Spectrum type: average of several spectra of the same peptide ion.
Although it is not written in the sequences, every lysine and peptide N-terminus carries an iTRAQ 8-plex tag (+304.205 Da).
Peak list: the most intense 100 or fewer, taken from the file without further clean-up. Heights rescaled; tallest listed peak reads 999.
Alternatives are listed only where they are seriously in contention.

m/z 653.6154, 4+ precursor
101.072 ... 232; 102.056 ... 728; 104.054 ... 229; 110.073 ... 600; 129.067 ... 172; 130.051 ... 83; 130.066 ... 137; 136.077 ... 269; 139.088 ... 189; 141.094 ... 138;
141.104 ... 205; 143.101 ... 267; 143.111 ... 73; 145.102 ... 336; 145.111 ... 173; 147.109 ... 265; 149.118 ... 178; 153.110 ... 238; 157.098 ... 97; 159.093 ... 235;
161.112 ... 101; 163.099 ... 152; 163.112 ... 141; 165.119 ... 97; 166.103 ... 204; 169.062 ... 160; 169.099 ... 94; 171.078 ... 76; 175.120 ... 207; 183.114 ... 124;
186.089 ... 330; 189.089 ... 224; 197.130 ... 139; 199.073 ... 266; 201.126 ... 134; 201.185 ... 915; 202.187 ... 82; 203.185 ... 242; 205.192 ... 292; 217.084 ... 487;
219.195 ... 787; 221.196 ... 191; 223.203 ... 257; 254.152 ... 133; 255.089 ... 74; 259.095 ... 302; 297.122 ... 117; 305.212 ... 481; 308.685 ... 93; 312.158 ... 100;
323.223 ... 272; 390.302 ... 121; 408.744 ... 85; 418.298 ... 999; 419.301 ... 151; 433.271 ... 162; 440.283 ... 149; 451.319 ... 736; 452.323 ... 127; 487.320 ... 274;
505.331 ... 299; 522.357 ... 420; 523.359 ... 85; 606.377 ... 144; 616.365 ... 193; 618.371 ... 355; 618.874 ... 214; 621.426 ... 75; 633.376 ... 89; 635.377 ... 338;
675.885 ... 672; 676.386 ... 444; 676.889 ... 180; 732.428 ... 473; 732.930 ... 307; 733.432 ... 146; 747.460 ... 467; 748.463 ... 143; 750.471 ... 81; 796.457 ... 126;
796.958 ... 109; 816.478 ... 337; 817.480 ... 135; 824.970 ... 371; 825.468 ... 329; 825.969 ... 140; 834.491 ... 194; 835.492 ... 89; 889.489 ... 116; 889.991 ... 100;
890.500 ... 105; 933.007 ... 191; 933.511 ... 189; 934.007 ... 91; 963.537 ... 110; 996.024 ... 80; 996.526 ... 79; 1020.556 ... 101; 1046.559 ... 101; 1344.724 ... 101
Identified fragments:
y1: 451.32
y2: 522.36
y3: 621.43
y4: 750.47
y8^2: 618.37
y9^2: 675.89
y10^2: 732.43
y11^2: 796.46
y12^2: 824.97
y13^2: 889.49
y14^2: 933.01
b1: 418.30
b2: 505.33
b4: 747.46
b5: 834.49
b6: 963.54
b7: 1020.56
b15^2: 996.02
b2-18: 487.32
b3-18: 616.37
b5-18: 816.48
a1: 390.30
a3: 606.38
imm Q: 101.07
imm E: 102.06
tag ion: 305.21
b1 isotope: 419.30
y1 isotope: 452.32
y2 isotope: 523.36
y8^2 isotope: 618.87
y9^2 isotope: 676.39
y9^2 2nd isotope: 676.89
y10^2 isotope: 732.93
y10^2 2nd isotope: 733.43
b4 isotope: 748.46
y11^2 isotope: 796.96
b5-18 isotope: 817.48
y12^2 isotope: 825.47
y12^2 2nd isotope: 825.97
b5 isotope: 835.49
y13^2 isotope: 889.99
y13^2 2nd isotope: 890.50
y14^2 isotope: 933.51
y14^2 2nd isotope: 934.01
b15^2 isotope: 996.53
Proposed sequence: ISELSEGQIDTLRDEVAK
ID confidence: 99%
Modified residues: only the fixed ones; Molecular formula: C98[13C]14H191N29[15N]2O39; Share of listed intensity explained: 50%; Backbone bonds with an ion: 13 of 17; Source protein: Small ribosomal subunit protein uS13 (rpsM, P0A7S9); Protein's organism: Escherichia coli; Order not shown by the fragments: E3-L4, T11-D14

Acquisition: This one is from Escherichia coli. Fragmentation | HCD.